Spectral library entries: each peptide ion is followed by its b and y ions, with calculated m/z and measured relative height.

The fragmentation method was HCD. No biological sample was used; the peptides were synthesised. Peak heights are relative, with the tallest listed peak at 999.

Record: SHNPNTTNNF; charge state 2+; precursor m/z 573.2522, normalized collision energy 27
166.09 [459] y1
225.10 [898] b2
280.13 [476] y2
326.15 [139] b6(2+)
339.14 [750] b3
394.17 [151] y3
490.71 [398] b9(2+)
550.24 [597] b5
651.28 [445] b6
752.33 [566] b7
866.38 [999] b8
980.42 [421] b9

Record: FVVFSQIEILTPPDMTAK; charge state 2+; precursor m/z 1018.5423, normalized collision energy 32
147.11 [73] y1
247.14 [447] b2
346.21 [206] b3
450.24 [79] y4
662.32 [103] y6
759.37 [999] y7
860.42 [271] y8
973.50 [166] y9
1086.59 [115] y10
1215.63 [210] y11
1328.71 [125] y12
1543.80 [150] y14

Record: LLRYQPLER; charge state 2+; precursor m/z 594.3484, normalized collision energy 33
175.12 [999] y1
227.18 [95] b2
304.16 [50] y2
337.70 [73] b5(2+)
383.28 [146] b3
386.23 [96] b6(2+)
417.25 [21] y3
442.77 [21] b7(2+)
481.26 [101] y7(2+)
514.30 [350] y4
537.81 [57] y8(2+)
546.34 [42] b4
642.36 [128] y5
674.40 [324] b5
805.42 [386] y6
884.54 [145] b7
1013.58 [533] b8

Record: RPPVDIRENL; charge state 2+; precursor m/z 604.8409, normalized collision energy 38
132.10 [29] y1
246.14 [25] y2
254.16 [63] b2
417.75 [67] b7(2+)
450.28 [76] b4
478.26 [55] y8(2+)
482.27 [58] b8(2+)
526.79 [150] y9(2+)
531.29 [429] y4
539.29 [77] b9(2+)
565.31 [999] b5
644.37 [908] y5
678.39 [68] b6
759.40 [71] y6
858.47 [56] y7
955.52 [263] y8
1052.57 [371] y9